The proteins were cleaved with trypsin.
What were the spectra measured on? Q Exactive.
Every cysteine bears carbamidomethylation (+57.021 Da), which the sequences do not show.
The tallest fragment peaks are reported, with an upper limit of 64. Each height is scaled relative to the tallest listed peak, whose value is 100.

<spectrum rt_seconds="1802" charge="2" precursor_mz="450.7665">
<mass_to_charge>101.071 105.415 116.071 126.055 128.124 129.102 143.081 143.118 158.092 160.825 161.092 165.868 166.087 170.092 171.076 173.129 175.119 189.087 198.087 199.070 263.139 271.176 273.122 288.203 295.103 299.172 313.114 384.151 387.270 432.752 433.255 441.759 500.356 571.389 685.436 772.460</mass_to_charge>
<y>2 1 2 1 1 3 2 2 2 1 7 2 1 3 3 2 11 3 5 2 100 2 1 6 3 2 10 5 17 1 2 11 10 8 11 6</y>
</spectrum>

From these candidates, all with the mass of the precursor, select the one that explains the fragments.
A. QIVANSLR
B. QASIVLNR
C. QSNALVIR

It is C, QSNALVIR. Totals of matched b and y ions: 3 for A, 2 for B and 7 for C.

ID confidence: 99%
Peak labels:
mz,ion
175.119,y1
288.203,y2
387.270,y3
500.356,y4
571.389,y5
685.436,y6
772.460,y7
158.092,y1-17
271.176,y2-17
198.087,b2-18
199.070,b2-17
313.114,b3-17
384.151,b4-17
101.071,a1
441.759,precursor-18^2
299.172,internal NAL